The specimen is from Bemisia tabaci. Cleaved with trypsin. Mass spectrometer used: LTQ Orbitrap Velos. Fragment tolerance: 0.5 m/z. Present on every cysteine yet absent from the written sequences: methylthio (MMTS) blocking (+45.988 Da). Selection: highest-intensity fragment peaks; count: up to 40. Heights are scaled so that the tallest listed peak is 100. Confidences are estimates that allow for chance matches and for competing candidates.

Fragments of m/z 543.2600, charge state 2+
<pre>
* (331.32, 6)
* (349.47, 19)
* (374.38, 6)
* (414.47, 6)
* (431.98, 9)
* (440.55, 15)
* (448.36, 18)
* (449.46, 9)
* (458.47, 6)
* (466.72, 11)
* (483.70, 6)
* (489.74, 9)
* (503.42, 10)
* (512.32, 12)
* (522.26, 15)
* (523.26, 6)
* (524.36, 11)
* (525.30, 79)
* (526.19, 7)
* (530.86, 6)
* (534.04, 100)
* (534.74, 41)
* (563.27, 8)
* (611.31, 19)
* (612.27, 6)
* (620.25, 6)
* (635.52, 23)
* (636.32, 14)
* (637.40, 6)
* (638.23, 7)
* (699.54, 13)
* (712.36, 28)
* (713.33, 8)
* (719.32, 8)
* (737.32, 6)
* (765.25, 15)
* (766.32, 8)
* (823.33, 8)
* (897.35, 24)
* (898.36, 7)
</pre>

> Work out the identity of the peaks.
precursor-H2O 2+ at 534.04; y6 at 712.36; y8 at 897.35; y5 at 611.31; y4 at 448.36; y7-NH3 at 823.33; b7-H2O at 719.32; y6 13C at 713.33; b6 at 638.23; y8 13C at 898.36; y3-H2O at 331.32; b6-H2O at 620.25; b7 at 737.32; y5 13C at 612.27

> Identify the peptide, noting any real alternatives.
TSGQTYVSSR
Confidence: very likely

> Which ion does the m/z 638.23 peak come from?
m/z 638.23: b6, the first 6 residues (TSGQTY), charge 1+.

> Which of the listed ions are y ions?
y4, y5, y6 and y8.

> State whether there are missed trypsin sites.
Missed sites: 0.

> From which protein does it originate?
Titin (BEMITA_LOCUS10441, A0A9P0CAV9), residues 4752 to 4761.